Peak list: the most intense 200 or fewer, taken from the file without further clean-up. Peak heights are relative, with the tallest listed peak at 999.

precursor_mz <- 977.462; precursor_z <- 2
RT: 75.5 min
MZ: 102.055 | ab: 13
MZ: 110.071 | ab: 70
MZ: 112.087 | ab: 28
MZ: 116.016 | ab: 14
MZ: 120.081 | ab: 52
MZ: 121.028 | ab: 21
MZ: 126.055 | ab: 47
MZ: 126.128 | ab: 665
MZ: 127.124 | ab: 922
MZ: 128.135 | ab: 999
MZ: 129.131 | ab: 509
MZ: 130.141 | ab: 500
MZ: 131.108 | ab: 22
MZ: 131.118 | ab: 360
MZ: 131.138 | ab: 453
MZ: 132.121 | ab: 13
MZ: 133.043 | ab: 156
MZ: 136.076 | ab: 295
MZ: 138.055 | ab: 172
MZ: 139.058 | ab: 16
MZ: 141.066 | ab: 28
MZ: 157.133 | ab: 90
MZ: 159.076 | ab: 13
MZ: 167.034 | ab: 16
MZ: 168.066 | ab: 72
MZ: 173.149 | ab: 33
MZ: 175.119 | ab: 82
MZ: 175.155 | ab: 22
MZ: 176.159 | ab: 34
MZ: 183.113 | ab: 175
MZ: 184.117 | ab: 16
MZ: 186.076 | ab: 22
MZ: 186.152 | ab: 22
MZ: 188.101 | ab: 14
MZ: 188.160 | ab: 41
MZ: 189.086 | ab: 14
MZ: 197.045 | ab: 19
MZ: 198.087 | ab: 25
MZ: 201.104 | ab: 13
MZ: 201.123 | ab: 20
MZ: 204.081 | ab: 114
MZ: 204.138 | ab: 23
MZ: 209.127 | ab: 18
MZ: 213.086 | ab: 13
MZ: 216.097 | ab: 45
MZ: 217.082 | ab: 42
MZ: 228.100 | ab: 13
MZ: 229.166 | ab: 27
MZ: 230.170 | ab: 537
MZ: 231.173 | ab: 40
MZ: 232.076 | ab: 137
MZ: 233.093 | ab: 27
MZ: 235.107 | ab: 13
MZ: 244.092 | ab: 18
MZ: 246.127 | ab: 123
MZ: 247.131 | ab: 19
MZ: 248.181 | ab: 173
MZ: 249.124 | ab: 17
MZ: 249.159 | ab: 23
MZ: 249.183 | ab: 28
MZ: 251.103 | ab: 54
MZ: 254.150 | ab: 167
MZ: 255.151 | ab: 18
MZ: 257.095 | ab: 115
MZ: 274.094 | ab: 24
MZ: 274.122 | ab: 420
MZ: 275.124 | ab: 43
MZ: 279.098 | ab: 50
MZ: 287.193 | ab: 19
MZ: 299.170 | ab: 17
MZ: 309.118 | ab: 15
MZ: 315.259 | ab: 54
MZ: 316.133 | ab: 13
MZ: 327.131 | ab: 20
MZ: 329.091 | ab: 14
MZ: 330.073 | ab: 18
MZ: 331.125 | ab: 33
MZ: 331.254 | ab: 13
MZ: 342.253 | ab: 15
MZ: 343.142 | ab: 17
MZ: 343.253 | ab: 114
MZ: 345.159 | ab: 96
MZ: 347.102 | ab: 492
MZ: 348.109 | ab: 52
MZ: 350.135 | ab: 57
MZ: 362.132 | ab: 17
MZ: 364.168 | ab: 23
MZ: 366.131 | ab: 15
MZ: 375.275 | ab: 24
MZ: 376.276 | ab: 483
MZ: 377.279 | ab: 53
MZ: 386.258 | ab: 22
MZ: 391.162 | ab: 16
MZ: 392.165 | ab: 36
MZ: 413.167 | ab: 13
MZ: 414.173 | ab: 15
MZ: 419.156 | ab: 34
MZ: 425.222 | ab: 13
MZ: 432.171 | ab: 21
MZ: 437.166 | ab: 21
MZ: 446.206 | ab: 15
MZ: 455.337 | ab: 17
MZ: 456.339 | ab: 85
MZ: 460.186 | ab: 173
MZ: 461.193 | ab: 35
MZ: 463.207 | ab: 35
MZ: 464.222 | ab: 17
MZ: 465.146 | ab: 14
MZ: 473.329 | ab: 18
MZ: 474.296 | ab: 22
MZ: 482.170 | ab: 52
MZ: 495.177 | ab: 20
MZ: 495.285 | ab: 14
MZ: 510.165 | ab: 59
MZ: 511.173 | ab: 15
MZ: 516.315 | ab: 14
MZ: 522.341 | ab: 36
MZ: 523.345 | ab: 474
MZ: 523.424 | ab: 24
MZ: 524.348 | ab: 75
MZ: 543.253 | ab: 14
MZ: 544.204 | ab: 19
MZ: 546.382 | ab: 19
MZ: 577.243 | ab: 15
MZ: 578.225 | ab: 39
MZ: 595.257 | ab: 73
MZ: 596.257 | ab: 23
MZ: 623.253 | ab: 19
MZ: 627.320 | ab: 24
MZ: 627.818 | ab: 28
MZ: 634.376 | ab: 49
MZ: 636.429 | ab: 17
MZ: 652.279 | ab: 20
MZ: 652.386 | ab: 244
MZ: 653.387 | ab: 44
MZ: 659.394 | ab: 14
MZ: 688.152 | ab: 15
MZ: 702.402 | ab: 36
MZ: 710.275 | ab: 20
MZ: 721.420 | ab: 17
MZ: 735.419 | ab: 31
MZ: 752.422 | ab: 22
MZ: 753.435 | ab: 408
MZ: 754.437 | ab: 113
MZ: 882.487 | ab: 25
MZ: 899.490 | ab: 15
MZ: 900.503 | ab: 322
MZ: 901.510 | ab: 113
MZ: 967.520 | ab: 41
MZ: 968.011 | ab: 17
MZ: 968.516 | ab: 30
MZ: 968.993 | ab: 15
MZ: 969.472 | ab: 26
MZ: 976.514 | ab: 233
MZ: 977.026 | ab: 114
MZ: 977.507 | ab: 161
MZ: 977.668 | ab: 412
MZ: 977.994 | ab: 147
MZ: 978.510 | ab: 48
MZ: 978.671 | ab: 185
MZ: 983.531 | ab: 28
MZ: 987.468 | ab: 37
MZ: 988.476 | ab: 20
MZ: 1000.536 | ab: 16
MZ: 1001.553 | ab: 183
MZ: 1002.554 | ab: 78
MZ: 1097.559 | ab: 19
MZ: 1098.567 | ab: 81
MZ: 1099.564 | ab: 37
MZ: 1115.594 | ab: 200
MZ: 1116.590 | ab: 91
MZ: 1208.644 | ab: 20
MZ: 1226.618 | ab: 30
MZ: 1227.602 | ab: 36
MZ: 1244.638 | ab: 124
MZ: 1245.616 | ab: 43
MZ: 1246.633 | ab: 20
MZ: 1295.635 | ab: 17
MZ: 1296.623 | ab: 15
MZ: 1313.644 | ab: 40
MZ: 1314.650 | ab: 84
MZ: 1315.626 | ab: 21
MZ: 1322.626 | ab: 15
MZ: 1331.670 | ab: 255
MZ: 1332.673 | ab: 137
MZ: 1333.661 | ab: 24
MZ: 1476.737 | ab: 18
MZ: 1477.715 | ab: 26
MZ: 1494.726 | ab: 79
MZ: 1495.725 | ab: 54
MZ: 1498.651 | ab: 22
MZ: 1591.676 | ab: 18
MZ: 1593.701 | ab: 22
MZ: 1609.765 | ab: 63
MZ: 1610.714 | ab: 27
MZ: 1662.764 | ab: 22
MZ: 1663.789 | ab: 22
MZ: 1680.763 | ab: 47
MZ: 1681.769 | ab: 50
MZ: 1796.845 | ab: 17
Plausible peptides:
#1 LC[Carbamidomethyl]ADYSENTFTEFK[TMT6plex], almost certain, 99%
Matched intensity: 68%
Bonds covered: 12 of 13
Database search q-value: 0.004
Taxon: Canis lupus
Observed mass: 1952.909 Da
What each peak is:
102.055 → immonium E
120.081 → immonium F
126.128 → reporter ion
127.124 → reporter ion
128.135 → reporter ion
129.131 → reporter ion
130.141 → reporter ion
131.138 → reporter ion
133.043 → immonium C(cam)
136.076 → immonium Y
189.086 → SE-CO internal
198.087 → NT-H2O internal
204.081 → C[Carbamidomethyl]A-CO internal
216.097 → NT internal
217.082 → SE internal
230.170 → intact tag
231.173 → intact tag iso1
232.076 → C[Carbamidomethyl]A internal
233.093 → YS-H2O internal
244.092 → EN internal
246.127 → a2
247.131 → a2 iso1
249.124 → TF internal
251.103 → YS internal
274.122 → b2
275.124 → b2 iso1
279.098 → DY internal
331.125 → SEN internal
345.159 → b3
347.102 → C[Carbamidomethyl]AD internal
350.135 → ADY internal
366.131 → DYS internal
376.276 → y1
377.279 → y1 iso1
432.171 → SENT internal
437.166 → ADYS internal
460.186 → b4
461.193 → b4 iso1
510.165 → C[Carbamidomethyl]ADY internal
511.173 → C[Carbamidomethyl]ADY internal iso1
523.345 → y2
524.348 → y2 iso1
595.257 → a5
596.257 → a5 iso1
623.253 → b5
634.376 → y3-H2O
652.386 → y3
653.387 → y3 iso1
710.275 → b6
735.419 → y4-H2O
753.435 → y4
754.437 → y4 iso1
882.487 → y5-H2O
900.503 → y5
901.510 → y5 iso1
983.531 → y6-H2O
1001.553 → y6
1002.554 → y6 iso1
1098.567 → y7-NH3
1099.564 → y7-NH3 iso1
1115.594 → y7
1116.590 → y7 iso1
1226.618 → y8-H2O
1227.602 → y8-NH3
1244.638 → y8
1314.650 → y9-NH3
1331.670 → y9
1332.673 → y9 iso1
1477.715 → y10-NH3
1494.726 → y10
1495.725 → y10 iso1
1609.765 → y11

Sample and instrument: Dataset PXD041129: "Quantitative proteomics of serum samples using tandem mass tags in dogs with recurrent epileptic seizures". Sample species: Canis lupus. Serum proteins reduced, alkylated, acetone precipitated, trypsin digested, TMT six-plex labeled, combined with internal standard pool; nanoLC C18 120 min gradient, Q Exactive Plus DDA Top8. Recorded for this sample: material: serum. Enzyme used for proteolysis: trypsin.